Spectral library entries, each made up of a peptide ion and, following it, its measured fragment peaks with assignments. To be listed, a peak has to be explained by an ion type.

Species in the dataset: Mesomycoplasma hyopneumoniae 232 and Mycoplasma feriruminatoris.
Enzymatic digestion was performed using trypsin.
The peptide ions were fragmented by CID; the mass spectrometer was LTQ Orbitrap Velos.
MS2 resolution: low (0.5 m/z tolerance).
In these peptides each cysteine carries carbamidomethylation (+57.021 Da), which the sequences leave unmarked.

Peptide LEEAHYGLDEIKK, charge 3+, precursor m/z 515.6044
215.09 93 a2
243.09 75 b2
443.37 29 b4
483.44 74 y8++
551.95 104 y9++
580.36 29 b5
587.52 134 y10++
632.46 33 y5
643.04 338 y11-H2O++
652.03 999 y11++
707.53 159 y12-H2O++
716.54 476 y12++
800.46 16 b7
802.48 42 y7
803.55 15 y7 isotope
965.61 31 y8
1270.68 11 b11
Match confidence: near certain

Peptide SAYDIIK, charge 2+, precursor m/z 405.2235
131.05 135 a2
147.08 11 y1
159.01 181 b2
260.21 11 y2
322.19 11 b3
326.33 39 y5++
373.39 27 y3
488.31 77 y4
489.40 12 y4 isotope
532.19 21 b5-H2O
550.27 22 b5
651.37 999 y5
652.37 285 y5 isotope
663.31 27 b6
722.46 40 y6
723.38 14 y6 isotope
Match confidence: near certain

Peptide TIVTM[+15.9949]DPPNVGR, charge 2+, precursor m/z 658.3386
215.20 145 b2
232.15 113 y2
331.43 108 y3
428.30 98 y4-NH3
445.30 111 y4
451.56 178 y8++
501.94 517 y9++
542.43 459 y5
543.39 170 y5 isotope
551.50 999 y10++
621.42 137 y6-H2O
622.44 162 y6-NH3
623.48 83 y6-NH3 isotope
677.37 220 b6
754.48 390 y7
755.42 223 y7 isotope
901.52 213 y8
902.60 94 y8 isotope
1002.54 404 y9
1003.64 298 y9 isotope
1101.62 142 y10
1102.67 113 y10 isotope
Match confidence: near certain

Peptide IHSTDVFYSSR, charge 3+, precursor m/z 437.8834
136.06 50 Imm-Y
256.64 190 y4++
262.14 60 y2
321.18 120 y5-H2O++ or b3-NH3
327.20 62 b6++
330.14 403 y5++
349.15 475 y3
350.17 47 y3 isotope
400.73 486 b7++
482.31 289 b8++
494.32 60 y4-H2O
495.30 13 y4-H2O isotope
512.23 999 y4
513.23 136 y4 isotope
525.88 86 b9++
554.26 129 b5
555.39 14 b5 isotope
641.32 27 y5-H2O
653.33 635 b6
654.34 112 b6 isotope
659.32 189 y5
660.28 36 y5 isotope
800.42 246 b7
801.44 58 b7 isotope
Match confidence: near certain

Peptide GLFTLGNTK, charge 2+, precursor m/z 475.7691
143.10 58 a2
171.04 83 b2
231.10 22 y2-NH3
248.21 36 y2
318.14 95 b3
344.22 21 y3-H2O
362.10 80 y3
381.74 477 y7-H2O++
390.72 805 y7++
419.18 999 y4
420.18 74 y4 isotope
504.26 59 a5
514.25 371 b5-H2O
532.31 654 y5
533.29 70 y5 isotope
571.29 36 b6-H2O
589.20 48 b6
590.08 21 b6 isotope
615.32 39 y6-H2O
633.35 565 y6
634.36 71 y6 isotope
762.40 175 y7-H2O
780.36 495 y7
781.47 111 y7 isotope
Match confidence: near certain